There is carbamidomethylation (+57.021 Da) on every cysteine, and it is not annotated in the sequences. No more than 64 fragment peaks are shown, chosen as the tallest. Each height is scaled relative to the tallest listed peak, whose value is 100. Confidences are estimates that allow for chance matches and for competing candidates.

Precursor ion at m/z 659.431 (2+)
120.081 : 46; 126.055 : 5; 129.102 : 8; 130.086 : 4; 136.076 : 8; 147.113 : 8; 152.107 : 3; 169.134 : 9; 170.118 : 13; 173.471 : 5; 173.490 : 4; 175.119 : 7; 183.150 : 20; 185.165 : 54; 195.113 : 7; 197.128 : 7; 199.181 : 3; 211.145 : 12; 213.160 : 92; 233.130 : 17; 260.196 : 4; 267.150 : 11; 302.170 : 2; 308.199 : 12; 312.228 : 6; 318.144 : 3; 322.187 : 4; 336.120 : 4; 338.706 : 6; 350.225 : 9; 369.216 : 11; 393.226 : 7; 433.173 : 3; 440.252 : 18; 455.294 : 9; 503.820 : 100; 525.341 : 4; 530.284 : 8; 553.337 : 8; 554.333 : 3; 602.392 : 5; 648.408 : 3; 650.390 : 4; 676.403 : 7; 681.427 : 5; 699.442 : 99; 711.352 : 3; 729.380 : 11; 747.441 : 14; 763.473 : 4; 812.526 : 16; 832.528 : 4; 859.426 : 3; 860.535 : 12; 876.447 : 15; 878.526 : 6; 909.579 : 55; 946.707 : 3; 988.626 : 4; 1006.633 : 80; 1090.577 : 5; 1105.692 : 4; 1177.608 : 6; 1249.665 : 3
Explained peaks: 129.102 -> y1-H2O; 130.086 -> y1-NH3; 147.113 -> y1; 169.134 -> int VP-CO; 183.150 -> int PL-CO; 185.165 -> a2; 195.113 -> int PP; 197.128 -> int VP; 211.145 -> int PL; 213.160 -> b2; 260.196 -> y2; 308.199 -> int PPL; 312.228 -> b3; 350.225 -> y6^2; 369.216 -> int PGK[hydroxyisobutyryl]; 440.252 -> int PGK[hydroxyisobutyryl]A; 455.294 -> y8^2; 503.820 -> y9^2; 553.337 -> int PGK[hydroxyisobutyryl]AL; 602.392 -> y5; 650.390 -> int PLPGK[hydroxyisobutyryl]A; 676.403 -> int PPLPGK[hydroxyisobutyryl]; 699.442 -> y6; 812.526 -> y7; 909.579 -> y8; 1006.633 -> y9; 1105.692 -> y10
Shortlist:
- IVVPPLPGK[hydroxyisobutyryl]ALK: strong, 90%
Elemental formula: C64H112N14O15
Monoisotopic mass: 1316.8432 Da
Bonds covered: 8 of 11
From protein: Sorting nexin-12 (Snx12, O70493)
Location: 88-99
Observed mass: 1316.847 Da
Order taken from the database: I1-V2, G8-A10

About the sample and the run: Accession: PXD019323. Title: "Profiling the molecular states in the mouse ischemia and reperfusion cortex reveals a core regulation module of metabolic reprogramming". The origin of the sample is Mus musculus. Proteolytic enzyme: trypsin. Mass spectrometer: Q Exactive Plus. Fragmentation method: HCD.